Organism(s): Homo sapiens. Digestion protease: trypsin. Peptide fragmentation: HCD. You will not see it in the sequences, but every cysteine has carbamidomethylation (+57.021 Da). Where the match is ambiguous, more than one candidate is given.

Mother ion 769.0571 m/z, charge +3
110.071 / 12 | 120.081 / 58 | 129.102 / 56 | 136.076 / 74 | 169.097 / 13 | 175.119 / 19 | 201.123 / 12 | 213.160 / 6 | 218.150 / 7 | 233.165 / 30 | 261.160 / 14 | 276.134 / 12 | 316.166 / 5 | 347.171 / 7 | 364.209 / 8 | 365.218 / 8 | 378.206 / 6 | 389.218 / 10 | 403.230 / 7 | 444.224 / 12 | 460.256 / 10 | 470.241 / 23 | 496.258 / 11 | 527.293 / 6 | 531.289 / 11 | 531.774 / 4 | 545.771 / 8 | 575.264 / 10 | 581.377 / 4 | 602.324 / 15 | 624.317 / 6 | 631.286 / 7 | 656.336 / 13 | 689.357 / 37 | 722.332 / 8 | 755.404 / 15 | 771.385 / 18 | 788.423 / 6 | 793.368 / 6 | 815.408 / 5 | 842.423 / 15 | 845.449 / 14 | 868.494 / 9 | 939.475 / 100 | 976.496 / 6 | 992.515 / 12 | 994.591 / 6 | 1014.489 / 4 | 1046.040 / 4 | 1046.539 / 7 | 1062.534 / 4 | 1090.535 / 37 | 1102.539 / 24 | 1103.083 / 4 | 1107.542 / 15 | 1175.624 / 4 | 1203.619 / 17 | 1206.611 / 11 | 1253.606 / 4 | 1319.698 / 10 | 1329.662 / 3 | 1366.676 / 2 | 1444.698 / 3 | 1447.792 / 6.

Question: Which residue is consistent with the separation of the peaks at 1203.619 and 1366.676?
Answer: The difference is 163.057, which corresponds to tyrosine (Y), residue mass 163.063.

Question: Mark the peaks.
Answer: y(2) 218.150, y(3) 365.218, y(4) 496.258, y(5) 624.317, y(6) 771.385, y(7) 842.423, y(8) 939.475, y(8)^2 470.241, y(9) 1102.539, y(11) 1329.662, y(12) 1444.698, b(2) 261.160, b(3) 389.218, b(4) 460.256, b(8) 976.496, b(9) 1090.535, b(9)^2 545.771, b(10) 1203.619, b(11) 1366.676, y(1)-H2O 129.102, y(2)-NH3 201.123, y(17)-NH3^2 1014.489, a(2) 233.165, a(9) 1062.534, a(10) 1175.624, PA internal 169.097, FQ internal 276.134, PAF internal 316.166, FQA internal 347.171, PAFQ internal 444.224, PAFQM internal 575.264, PAFQMF internal 722.332, Imm-F 120.081, Imm-Y 136.076

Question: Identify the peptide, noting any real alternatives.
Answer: {"IFQALCKDNIYPAFQMFAK": "99%"}

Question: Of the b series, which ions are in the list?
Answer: b2, b3, b4, b8, b9, b10 and b11.

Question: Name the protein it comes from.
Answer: Solute carrier family 12 member 2 (SLC12A2, P55011), residues 625 to 643.

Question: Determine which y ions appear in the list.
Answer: y2, y3, y4, y5, y6, y7, y8, y9, y11 and y12.

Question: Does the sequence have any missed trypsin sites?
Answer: It contains 1, located after K7.